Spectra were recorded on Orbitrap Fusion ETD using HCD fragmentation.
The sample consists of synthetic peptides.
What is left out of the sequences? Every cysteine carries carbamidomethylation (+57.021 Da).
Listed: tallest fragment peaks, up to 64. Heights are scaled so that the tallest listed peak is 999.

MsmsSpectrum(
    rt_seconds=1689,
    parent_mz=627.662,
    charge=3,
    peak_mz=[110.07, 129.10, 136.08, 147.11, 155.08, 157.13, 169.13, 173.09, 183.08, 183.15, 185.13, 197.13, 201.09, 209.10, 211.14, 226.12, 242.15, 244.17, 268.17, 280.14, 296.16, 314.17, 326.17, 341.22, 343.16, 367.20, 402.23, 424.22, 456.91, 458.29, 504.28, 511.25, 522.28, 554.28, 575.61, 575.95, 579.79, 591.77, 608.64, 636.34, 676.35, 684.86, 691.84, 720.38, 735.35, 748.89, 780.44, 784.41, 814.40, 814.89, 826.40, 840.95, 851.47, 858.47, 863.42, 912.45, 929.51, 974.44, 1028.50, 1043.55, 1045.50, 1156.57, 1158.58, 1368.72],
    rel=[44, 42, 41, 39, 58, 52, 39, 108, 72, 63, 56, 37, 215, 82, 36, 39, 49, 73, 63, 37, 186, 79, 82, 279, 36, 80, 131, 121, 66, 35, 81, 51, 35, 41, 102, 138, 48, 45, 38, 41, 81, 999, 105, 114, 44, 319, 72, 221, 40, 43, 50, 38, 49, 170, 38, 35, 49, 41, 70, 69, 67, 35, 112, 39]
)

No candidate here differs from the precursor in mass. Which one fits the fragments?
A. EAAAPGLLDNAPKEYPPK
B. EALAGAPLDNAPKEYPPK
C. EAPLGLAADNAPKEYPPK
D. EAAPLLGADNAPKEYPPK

Option B: EALAGAPLDNAPKEYPPK.

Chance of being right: 99%
Ion assignments: y12^2+ = 684.86; y14^2+ = 748.89; y3 = 341.22; y15^2+ = 784.41; b2 = 201.09; b3-18 = 296.16; y7 = 858.47; b5-18 = 424.22; y13^2+ = 720.38; y10 = 1158.58; a2 = 173.09; int(PLD) = 326.17; y4 = 504.28; y12-17^2+ = 676.35; b4-18 = 367.20; b3 = 314.17; y2 = 244.17; b2-18 = 183.08; y9 = 1043.55; int(PL-28) = 183.15; int(AL) = 185.13; int(AL-28) = 157.13; int(PLDNA) = 511.25; y8 = 929.51; int(LAG) = 242.15; y10^2+ = 579.79; y1-18 = 129.10; Y immonium = 136.08; y11^2+ = 636.34; y12 = 1368.72; y1 = 147.11; int(GAP) = 226.12; y16^2+ = 840.95; int(LDN) = 343.16; int(PL) = 211.14; y9^2+ = 522.28